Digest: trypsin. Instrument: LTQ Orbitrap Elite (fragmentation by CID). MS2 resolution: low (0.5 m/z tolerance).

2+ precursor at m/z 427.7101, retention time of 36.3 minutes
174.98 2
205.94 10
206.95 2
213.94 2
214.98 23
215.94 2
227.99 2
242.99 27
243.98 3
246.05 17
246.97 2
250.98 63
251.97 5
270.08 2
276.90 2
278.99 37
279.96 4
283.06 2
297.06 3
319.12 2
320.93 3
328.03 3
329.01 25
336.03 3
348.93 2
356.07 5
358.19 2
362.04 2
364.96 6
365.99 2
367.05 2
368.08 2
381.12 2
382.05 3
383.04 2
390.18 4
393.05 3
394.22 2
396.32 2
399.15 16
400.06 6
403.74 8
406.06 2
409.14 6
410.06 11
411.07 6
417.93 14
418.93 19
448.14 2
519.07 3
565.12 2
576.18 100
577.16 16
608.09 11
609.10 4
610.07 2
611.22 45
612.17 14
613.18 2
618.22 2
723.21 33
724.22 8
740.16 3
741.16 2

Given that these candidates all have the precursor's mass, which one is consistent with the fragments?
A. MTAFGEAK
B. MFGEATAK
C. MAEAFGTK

MFGEATAK, labeled B. Matched b and y ions: 3 for A, 8 for B and 2 for C.

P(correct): 95%
Matched peaks:
250.98	a2
278.99	b2
319.12	y3
336.03	b3
390.18	y4
418.93	parent-H2O(2+)
576.18	y6
577.16	y6+i
723.21	y7
724.22	y7+i